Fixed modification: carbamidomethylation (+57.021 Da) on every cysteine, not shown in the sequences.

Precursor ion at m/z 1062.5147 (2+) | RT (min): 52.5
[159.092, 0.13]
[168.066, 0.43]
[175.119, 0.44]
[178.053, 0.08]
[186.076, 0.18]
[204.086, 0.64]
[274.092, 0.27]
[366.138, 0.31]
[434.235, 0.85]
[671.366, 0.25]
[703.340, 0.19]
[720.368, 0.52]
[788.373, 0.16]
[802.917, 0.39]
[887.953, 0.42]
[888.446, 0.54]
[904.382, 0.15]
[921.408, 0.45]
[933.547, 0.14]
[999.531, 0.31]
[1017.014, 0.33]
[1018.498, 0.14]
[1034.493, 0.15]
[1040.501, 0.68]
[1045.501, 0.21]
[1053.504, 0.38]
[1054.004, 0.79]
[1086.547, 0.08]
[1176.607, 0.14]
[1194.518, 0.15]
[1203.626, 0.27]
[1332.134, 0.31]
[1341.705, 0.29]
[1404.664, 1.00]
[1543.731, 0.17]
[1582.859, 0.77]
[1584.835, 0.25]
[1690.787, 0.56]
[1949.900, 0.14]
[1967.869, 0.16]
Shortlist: {"YGQ[+0.9840]TIRPICLPCTEGTTR": 0.40}
Explained peaks:
mz,ion
1404.66,y12
434.24,y4
1054.00,precursor-17^2+
1690.79,b14
720.37,b6
921.41,y8
175.12,y1
887.95,y15^2+
1053.50,precursor-18^2+
1203.63,b10
703.34,b6-17
1543.73,b13-18
1034.49,y9
1194.52,y10
904.38,y8-17
1949.90,b17

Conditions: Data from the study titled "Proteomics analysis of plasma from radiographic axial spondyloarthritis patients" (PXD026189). The sample was prepared from Homo sapiens. Sample conditions: material: depleted plasma; treatment: adalimumab; clinical group: axial spondyloarthritis, non-responder. Cleaved with trypsin. Measurements were performed with Q Exactive HF as the instrument.